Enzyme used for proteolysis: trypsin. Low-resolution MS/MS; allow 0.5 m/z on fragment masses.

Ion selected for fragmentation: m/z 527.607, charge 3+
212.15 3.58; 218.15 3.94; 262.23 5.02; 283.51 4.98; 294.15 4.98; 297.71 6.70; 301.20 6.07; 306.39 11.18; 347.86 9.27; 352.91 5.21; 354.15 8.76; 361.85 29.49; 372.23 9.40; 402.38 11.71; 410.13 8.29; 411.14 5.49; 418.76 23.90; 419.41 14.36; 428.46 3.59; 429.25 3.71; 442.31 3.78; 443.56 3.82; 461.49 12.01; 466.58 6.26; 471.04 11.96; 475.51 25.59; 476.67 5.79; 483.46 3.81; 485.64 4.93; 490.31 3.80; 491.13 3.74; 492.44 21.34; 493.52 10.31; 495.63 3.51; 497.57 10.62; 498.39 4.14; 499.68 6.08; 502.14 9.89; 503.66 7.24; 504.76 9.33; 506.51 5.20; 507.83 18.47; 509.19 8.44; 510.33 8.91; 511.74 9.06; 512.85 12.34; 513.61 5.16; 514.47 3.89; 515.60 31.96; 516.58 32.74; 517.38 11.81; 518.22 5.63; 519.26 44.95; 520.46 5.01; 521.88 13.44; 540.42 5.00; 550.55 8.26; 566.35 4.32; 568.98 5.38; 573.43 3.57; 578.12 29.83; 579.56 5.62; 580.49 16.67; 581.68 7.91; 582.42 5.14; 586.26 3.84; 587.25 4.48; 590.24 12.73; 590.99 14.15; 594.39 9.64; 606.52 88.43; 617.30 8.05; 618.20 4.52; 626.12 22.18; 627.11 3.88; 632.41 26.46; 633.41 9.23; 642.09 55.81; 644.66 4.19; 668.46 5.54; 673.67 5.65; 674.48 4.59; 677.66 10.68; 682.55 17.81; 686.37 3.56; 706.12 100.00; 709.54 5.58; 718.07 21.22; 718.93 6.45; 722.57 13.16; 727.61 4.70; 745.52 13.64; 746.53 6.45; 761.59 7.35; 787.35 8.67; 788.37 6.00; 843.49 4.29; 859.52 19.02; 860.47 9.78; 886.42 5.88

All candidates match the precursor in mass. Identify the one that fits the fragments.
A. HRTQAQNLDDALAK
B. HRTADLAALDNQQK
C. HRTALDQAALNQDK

HRTQAQNLDDALAK, labeled A.

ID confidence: 0.99
Annotated peaks:
m/z 218.15: y2
m/z 294.15: b2
m/z 361.85: b6++
m/z 402.38: y4
m/z 418.76: b7++
m/z 475.51: b8++
m/z 521.88: precursor-H2O+++
m/z 594.39: b5
m/z 626.12: b11++
m/z 632.41: y6
m/z 633.41: y6 isotope
m/z 682.55: b12++
m/z 718.07: b13++
m/z 722.57: y13++ or b6
m/z 745.52: y7
m/z 746.53: y7 isotope
m/z 859.52: y8
m/z 860.47: y8 isotope